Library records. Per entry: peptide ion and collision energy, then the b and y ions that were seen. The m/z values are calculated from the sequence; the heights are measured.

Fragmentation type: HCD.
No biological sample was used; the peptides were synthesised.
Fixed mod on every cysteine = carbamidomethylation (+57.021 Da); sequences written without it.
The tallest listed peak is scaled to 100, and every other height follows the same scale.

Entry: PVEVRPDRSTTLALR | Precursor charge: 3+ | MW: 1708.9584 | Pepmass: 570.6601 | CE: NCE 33
mz | Abundance | ion
175.119 | 100 | y1
197.128 | 20 | b2
288.203 | 9 | y2
326.171 | 9 | b3
397.214 | 5 | b7^2+
459.280 | 26 | y8^2+
475.264 | 8 | b8^2+
565.320 | 54 | y10^2+
711.889 | 14 | b13^2+
757.426 | 9 | y13^2+
761.452 | 13 | y7
768.431 | 12 | b14^2+
793.420 | 14 | b7
//

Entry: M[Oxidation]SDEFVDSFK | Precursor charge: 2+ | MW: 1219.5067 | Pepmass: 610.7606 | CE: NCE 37
mz | Abundance | ion
147.113 | 100 | y1
235.075 | 43 | b2
294.181 | 56 | y2
381.213 | 94 | y3
496.240 | 99 | y4
595.309 | 72 | y5
742.377 | 76 | y6
871.420 | 28 | y7
986.447 | 24 | y8
//

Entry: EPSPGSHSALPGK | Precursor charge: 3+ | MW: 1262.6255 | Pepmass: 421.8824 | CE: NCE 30
mz | Abundance | ion
147.113 | 31 | y1
204.134 | 21 | y2
301.187 | 100 | y3
355.203 | 13 | y7^2+
398.719 | 11 | y8^2+
414.271 | 8 | y4
427.230 | 39 | y9^2+
475.756 | 84 | y10^2+
519.272 | 32 | y11^2+
572.340 | 17 | y6
709.399 | 8 | y7
796.431 | 3 | y8
853.453 | 11 | y9
//

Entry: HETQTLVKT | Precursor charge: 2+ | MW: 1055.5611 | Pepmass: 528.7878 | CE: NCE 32
mz | Abundance | ion
120.066 | 6 | y1
248.160 | 94 | y2
248.611 | 3 | b4^2+
267.109 | 64 | b2
299.135 | 13 | b5^2+
347.229 | 14 | y3
355.677 | 3 | b6^2+
368.156 | 12 | b3
460.313 | 3 | y4
469.259 | 2 | b8^2+
496.215 | 23 | b4
561.361 | 4 | y5
597.263 | 67 | b5
689.419 | 4 | y6
710.347 | 100 | b6
790.467 | 25 | y7
809.415 | 82 | b7
919.509 | 19 | y8
//

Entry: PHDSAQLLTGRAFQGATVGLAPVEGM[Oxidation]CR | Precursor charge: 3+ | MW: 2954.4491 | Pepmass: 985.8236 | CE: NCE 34
mz | Abundance | ion
175.119 | 14 | y1
235.119 | 100 | b2
335.150 | 3 | y2
350.146 | 20 | b3
432.689 | 8 | y7^2+
437.178 | 8 | b4
508.215 | 10 | b5
539.206 | 14 | y4
624.328 | 4 | b12^2+
636.274 | 14 | b6
668.249 | 6 | y5
749.358 | 9 | b7
761.892 | 6 | b14^2+
790.402 | 5 | b15^2+
825.921 | 8 | b16^2+
862.442 | 9 | b8
864.370 | 28 | y7
876.445 | 12 | b17^2+
935.407 | 12 | y8
954.490 | 14 | b19^2+
963.489 | 3 | b9
996.991 | 4 | y19^2+
1046.550 | 8 | b21^2+
1104.057 | 4 | y21^2+
1105.513 | 14 | y10
1160.599 | 7 | y22^2+
1224.628 | 4 | y23^2+
1303.662 | 8 | y25^2+
1305.629 | 5 | y12
1361.176 | 8 | y26^2+
//

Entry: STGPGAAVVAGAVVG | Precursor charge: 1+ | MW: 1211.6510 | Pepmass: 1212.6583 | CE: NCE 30
mz | Abundance | ion
471.220 | 44 | b6
542.257 | 34 | b7
641.325 | 100 | b8
740.394 | 80 | b9
811.431 | 31 | b10
868.452 | 30 | b11
939.489 | 87 | b12
1038.558 | 62 | b13
//

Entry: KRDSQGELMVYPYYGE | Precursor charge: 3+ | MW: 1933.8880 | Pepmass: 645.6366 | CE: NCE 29
mz | Abundance | ion
148.060 | 100 | y1
205.082 | 95 | y2
368.145 | 34 | y3
401.196 | 5 | b7^2+
457.738 | 5 | b8^2+
523.258 | 17 | b9^2+
572.793 | 49 | b10^2+
615.321 | 6 | b5
628.261 | 18 | y5
654.324 | 69 | b11^2+
702.851 | 41 | b12^2+
784.382 | 61 | b13^2+
801.385 | 4 | b7
865.914 | 15 | b14^2+
914.469 | 5 | b8
1045.510 | 6 | b9
1144.578 | 12 | b10
1307.641 | 11 | b11
//

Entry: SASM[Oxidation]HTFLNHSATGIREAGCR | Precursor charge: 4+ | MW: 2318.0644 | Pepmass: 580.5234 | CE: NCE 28
mz | Abundance | ion
159.076 | 26 | b2
175.119 | 6 | y1
438.883 | 33 | y12^3+
446.205 | 3 | b8^2+
476.897 | 11 | y13^3+
510.256 | 14 | y9^2+
514.592 | 4 | y14^3+
545.775 | 49 | y10^2+
563.614 | 6 | y15^3+
571.756 | 85 | b10^2+
589.291 | 100 | y11^2+
597.297 | 21 | y16^3+
642.983 | 44 | y17^3+
643.307 | 61 | b18^3+
650.791 | 6 | b12^2+
657.820 | 31 | y12^2+
691.995 | 12 | y18^3+
714.842 | 27 | y13^2+
715.658 | 14 | b20^3+
721.006 | 50 | y19^3+
771.384 | 6 | y14^2+
778.319 | 5 | b7
891.403 | 6 | b8
895.442 | 5 | y16^2+
1005.446 | 11 | b9
//

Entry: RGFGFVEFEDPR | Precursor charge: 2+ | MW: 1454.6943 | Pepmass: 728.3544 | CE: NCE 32
mz | Abundance | ion
175.119 | 8 | y1
272.172 | 100 | y2
361.198 | 1 | b3
387.199 | 1 | y3
565.288 | 1 | b5
663.310 | 1 | y5
664.357 | 1 | b6
793.399 | 2 | b7
940.468 | 1 | b8
1069.510 | 2 | b9
1095.510 | 2 | y9
1184.537 | 61 | b10
1299.600 | 1 | y11
//

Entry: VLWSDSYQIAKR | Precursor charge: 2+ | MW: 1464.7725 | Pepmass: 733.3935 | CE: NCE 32
mz | Abundance | ion
175.119 | 18 | y1
213.160 | 22 | b2
303.214 | 7 | y2
374.251 | 16 | y3
399.239 | 6 | b3
433.248 | 4 | y7^2+
486.271 | 3 | b4
487.335 | 13 | y4
490.762 | 6 | y8^2+
534.278 | 14 | y9^2+
601.298 | 2 | b5
615.394 | 16 | y5
627.317 | 49 | y10^2+
683.859 | 15 | y11^2+
778.457 | 15 | y6
865.489 | 43 | y7
980.516 | 42 | y8
1067.548 | 100 | y9
1253.627 | 66 | y10
1366.711 | 3 | y11
//

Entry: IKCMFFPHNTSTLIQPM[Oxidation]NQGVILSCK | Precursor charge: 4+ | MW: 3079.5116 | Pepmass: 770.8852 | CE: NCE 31
mz | Abundance | ion
147.113 | 13 | y1
242.186 | 21 | b2
307.143 | 26 | y2
394.175 | 47 | y3
402.217 | 10 | b3
507.260 | 41 | y4
531.257 | 3 | b8^2+
583.289 | 3 | y10^2+
588.278 | 5 | b9^2+
620.344 | 39 | y5
631.815 | 100 | y11^2+
638.802 | 5 | b10^2+
680.326 | 9 | b5
682.318 | 5 | b11^2+
732.842 | 28 | b12^2+
752.387 | 4 | y13^2+
776.433 | 52 | y7
789.384 | 58 | b13^2+
827.394 | 17 | b6
845.926 | 22 | b14^2+
896.455 | 7 | b23^3+
904.492 | 11 | y8
909.955 | 21 | b15^2+
958.482 | 4 | b16^2+
1018.535 | 27 | y9
1165.570 | 4 | y10
1262.623 | 35 | y11
1577.760 | 4 | b13
1690.844 | 4 | b14
//